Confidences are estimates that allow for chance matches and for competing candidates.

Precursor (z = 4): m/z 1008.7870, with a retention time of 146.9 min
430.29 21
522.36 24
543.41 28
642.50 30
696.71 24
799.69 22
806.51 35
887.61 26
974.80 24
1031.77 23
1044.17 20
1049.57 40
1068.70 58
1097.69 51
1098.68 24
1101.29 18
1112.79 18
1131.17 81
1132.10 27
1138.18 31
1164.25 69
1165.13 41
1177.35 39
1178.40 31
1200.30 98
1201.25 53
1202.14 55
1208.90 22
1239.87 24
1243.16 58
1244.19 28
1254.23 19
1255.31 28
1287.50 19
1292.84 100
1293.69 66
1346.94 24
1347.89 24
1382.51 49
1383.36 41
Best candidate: [TMT6plex]-SIIVTSGPWVAFEQSNFRGEMFVLEK[TMT6plex]GEYPR (prob. 90%)
Modifications: a TMT 6/10/11-plex tag on the N-terminus and a TMT 6/10/11-plex tag on K26; Calculated mass: 4031.1021 Da; Precursor mass error: +4.2 ppm; Explained intensity: 46%; Protein's organism: Bos taurus; Neutral mass: 4031.119 Da; Residues the ladder does not order: S1-I2, S6-G7, P8-V10, F12-E13, Q14-S15, F17-E20, M21-K26, G27-E28, Y29-R31
Fragment annotation: 430.29 b2; 543.41 b3; 642.50 b4; 696.71 y15+++; 799.69 y11++; 806.51 y18+++; 887.61 b7; 1044.17 y15++; 1049.57 y24+++; 1097.69 y26+++; 1101.29 y16++; 1131.17 y27+++; 1138.18 b26+++; 1164.25 y28+++; 1200.30 b28+++; 1208.90 y18++; 1346.94 y20++; 1382.51 y21++

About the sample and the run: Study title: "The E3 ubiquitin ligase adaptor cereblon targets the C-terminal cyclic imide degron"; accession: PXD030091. The study's record names Homo sapiens and Bos taurus. The sample: material: eye lens; extract: tryptic peptides, high-pH reversed-phase fraction; fraction: 4. Cleavage enzyme: trypsin. MS instrument: Orbitrap Fusion Lumos | fragmentation: CID. Expect fragment mass errors of up to 0.5 m/z.